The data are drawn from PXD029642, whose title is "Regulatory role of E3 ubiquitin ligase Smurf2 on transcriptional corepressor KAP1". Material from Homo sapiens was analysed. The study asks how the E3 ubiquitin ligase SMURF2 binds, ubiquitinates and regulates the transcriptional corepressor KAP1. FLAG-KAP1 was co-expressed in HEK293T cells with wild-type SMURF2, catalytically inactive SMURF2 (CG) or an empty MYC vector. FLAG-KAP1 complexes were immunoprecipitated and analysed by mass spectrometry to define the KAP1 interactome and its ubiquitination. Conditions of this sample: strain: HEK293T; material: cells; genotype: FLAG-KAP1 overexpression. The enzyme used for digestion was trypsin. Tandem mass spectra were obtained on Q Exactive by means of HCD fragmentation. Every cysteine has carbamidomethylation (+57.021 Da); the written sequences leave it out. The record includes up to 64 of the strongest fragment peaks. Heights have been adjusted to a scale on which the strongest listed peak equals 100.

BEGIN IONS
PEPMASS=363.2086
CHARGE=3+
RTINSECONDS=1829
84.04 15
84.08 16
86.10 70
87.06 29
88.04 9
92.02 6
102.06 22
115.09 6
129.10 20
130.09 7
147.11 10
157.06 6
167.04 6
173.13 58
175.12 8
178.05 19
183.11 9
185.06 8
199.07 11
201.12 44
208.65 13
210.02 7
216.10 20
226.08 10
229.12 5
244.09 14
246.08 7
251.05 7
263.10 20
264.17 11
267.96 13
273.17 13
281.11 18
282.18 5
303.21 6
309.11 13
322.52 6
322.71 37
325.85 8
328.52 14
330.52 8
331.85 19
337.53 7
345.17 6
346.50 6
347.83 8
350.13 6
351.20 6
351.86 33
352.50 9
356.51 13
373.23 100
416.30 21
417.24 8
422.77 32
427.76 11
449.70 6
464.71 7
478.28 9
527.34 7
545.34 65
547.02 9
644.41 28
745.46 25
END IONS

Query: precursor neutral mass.
The expression (m/z − 1.00728) × 3 evaluates to 1086.604 Da.

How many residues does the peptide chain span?
The peptide has 9 residues.

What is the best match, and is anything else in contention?
NEVTVELRK
Conf.: firm

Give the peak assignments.
373.23 y6++
86.10 imm. L/I
545.34 y4
173.13 internal VT-CO
201.12 internal VT
322.71 y5++
422.77 y7++
87.06 a1
644.41 y5
745.46 y6
102.06 imm. E
416.30 y3
129.10 y1-H2O
216.10 a2
84.08 imm. K-NH3
84.04 imm. E-H2O
244.09 b2
273.17 y4++
208.65 y3++
264.17 y4-H2O++
226.08 b2-H2O
147.11 y1
183.11 internal VT-H2O
478.28 y8-H2O++
130.09 y1-NH3
303.21 y2
282.18 y7+++
229.12 internal EV